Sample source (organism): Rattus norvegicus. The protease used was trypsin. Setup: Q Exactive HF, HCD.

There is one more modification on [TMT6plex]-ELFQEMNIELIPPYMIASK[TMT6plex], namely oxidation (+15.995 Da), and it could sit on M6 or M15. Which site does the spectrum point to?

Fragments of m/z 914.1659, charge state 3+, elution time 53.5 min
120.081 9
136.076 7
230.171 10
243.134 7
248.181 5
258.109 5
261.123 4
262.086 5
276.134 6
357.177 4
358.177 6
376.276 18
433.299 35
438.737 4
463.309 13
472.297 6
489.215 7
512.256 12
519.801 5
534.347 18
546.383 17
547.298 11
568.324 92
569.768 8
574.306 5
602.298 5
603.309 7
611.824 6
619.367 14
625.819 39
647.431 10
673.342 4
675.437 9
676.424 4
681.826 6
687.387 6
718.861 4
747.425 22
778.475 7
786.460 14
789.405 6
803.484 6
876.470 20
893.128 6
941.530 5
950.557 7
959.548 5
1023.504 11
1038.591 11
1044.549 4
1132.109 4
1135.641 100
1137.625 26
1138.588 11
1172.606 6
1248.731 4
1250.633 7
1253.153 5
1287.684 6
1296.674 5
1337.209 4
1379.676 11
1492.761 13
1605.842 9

The observation of y8++ at 568.324, y8 at 1135.641 and b10 at 1492.761 is consistent with M6 and inconsistent with M15. It sits on M6: [TMT6plex]-ELFQEM[Oxidation]NIELIPPYMIASK[TMT6plex].

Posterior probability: 99%
Annotation:
* 1135.641 = y8
* 568.324 = y8++
* 747.425 = b4
* 876.470 = b5
* 376.276 = y1
* 534.347 = y3
* 619.367 = b3
* 463.309 = y2
* 1492.761 = b10
* 1038.591 = y7
* 1023.504 = b6
* 1379.676 = b9
* 647.431 = y4
* 230.171 = tag ion
* 1605.842 = b11
* 120.081 = imm F
* 243.134 = int. IE
* 489.215 = int. PPYM
* 778.475 = y5
* 1250.633 = b8
* 136.076 = imm Y
* 472.297 = b2
* 276.134 = int. FQ
* 358.177 = int. PPY
* 941.530 = y6
* 262.086 = int. M[Oxidation]N
* 258.109 = int. QE
* 519.801 = y7++
* 673.342 = int. PPYMIA
* 357.177 = int. NIE
* 261.123 = int. PY
* 1248.731 = y9